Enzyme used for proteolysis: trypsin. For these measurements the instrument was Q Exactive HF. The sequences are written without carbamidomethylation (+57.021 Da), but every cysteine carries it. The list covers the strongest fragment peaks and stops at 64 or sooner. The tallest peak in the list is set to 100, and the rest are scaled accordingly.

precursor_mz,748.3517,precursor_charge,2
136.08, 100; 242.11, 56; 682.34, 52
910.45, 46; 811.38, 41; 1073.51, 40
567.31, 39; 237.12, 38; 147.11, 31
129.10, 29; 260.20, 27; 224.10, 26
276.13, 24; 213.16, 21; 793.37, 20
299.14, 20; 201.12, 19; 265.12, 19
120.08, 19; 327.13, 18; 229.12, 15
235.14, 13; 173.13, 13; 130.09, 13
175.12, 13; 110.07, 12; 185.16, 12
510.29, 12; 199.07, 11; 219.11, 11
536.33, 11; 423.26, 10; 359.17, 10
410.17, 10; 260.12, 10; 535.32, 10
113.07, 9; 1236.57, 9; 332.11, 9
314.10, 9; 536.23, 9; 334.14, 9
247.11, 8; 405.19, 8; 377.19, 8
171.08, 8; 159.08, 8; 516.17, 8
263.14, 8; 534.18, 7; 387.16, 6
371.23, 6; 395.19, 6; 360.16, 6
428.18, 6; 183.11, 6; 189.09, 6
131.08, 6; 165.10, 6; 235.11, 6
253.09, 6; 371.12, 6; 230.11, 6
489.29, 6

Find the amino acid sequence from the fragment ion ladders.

For the precursor at m/z 748.3517 in charge state 2+, the neutral mass is 1494.689 Da.

The y ions, taken from the C-terminus, build up from water plus a proton (19.018):
y1 147.11: +128.09 = K
y2 260.20: +113.09 = L/I
y3 423.26: +163.06 = Y
y4 510.29: +87.03 = S
y5 567.31: +57.02 = G
y6 682.34: +115.03 = perhaps D
y7 811.38: +129.04 = E
y8 910.45: +99.07 = V
y9 1073.51: +163.06 = Y
y10 1236.57: +163.06 = Y
Going from the last y ion to the whole peptide (MH+): 259.13 = maybe K + M; order not shown

Start at 1.007 (a proton) and follow the b series from the N-terminus:
b2 159.08: +158.07 = maybe A + S, or G + T; order not shown
b3 260.12: +101.04 = T

The steps fix <158.07>TYYVE<115.03>GSYLK, where a mass stands for residues that they leave open. L = Leu or Ile.

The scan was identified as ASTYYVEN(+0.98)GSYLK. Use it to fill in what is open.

158.07 = AS (calculated 158.069)
115.03 = N(+0.98) (calculated 115.027)
Calculated mass 1494.688 Da; observed 1494.689 Da.

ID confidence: secure, 99%
Peaks accounted for: y(1) (147.11) | y(2) (260.20) | y(3) (423.26) | y(4) (510.29) | y(5) (567.31) | y(6) (682.34) | y(7) (811.38) | y(8) (910.45) | y(9) (1073.51) | y(10) (1236.57) | b(2) (159.08) | b(3) (260.12) | y(1)-H2O (129.10) | y(1)-NH3 (130.09) | y(7)-H2O (793.37) | b(3)-H2O (242.11) | a(2) (131.08) | int. ST-H2O (171.08) | int. ST (189.09) | int. VE-CO (201.12) | int. VE (229.12) | int. YV-CO (235.14) | int. TY-CO (237.12) | int. TY-H2O (247.11) | int. YV (263.14) | int. TY (265.12) | int. YY-CO (299.14) | int. YY (327.13) | int. TYY-H2O (410.17) | int. TYY (428.18) | Imm-Y (136.08)